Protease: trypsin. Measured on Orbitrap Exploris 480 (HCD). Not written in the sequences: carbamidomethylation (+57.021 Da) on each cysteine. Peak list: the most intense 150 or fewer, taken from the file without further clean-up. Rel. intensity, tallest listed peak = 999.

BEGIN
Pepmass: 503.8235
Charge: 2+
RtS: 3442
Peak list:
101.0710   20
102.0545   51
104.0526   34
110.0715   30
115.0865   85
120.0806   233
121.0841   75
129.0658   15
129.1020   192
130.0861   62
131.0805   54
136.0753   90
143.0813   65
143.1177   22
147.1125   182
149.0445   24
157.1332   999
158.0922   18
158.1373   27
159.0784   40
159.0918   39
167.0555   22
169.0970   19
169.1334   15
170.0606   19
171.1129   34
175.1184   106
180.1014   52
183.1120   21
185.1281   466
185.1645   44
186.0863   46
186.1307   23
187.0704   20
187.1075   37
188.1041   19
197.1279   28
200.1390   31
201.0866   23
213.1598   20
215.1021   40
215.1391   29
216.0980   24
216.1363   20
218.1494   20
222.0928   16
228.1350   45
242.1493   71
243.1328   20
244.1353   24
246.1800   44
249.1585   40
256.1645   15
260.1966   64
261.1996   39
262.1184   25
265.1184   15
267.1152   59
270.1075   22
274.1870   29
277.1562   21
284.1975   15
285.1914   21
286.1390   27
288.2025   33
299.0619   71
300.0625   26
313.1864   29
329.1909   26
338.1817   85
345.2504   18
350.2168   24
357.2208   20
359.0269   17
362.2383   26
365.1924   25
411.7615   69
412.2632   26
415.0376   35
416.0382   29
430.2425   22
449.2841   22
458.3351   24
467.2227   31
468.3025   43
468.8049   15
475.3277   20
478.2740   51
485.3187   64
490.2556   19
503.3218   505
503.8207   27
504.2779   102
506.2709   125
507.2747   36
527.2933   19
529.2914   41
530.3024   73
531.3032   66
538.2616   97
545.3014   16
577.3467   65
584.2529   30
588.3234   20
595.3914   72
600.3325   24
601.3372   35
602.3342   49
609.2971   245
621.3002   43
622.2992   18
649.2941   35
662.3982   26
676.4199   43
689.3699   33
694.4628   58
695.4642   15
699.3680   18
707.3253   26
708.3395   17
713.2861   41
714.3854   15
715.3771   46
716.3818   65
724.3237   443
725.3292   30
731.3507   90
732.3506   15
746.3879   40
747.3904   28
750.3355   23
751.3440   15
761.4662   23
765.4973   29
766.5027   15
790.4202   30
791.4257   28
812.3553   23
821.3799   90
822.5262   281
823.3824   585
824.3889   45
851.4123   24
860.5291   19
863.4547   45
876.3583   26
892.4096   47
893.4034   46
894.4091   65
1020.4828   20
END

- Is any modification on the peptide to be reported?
  No, none.

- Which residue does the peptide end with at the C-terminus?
  K, that is, lysine.

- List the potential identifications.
  ALGAVHIVVK
Assignment confidence: 99%

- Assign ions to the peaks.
  110.0715 -> imm(H), 129.1020 -> y1-H2O, 130.0861 -> y1-NH3, 147.1125 -> y1, 157.1332 -> a2, 158.1373 -> a2 M+1, 185.1281 -> b2, 186.1307 -> b2 M+1, 228.1350 -> internal GAV, 242.1493 -> b3, 246.1800 -> y2, 285.1914 -> a4, 313.1864 -> b4, 345.2504 -> y3, 350.2168 -> internal VHI, 365.1924 -> internal GAVH, 411.7615 -> y8(2+), 412.2632 -> y8(2+) M+1, 449.2841 -> internal VHIV, 458.3351 -> y4, 468.3025 -> y9(2+), 468.8049 -> y9(2+) M+1, 503.8207 -> p(2+), 595.3914 -> y5, 662.3982 -> b7, 694.4628 -> y6, 695.4642 -> y6 M+1, 761.4662 -> b8, 765.4973 -> y7, 766.5027 -> y7 M+1, 860.5291 -> b9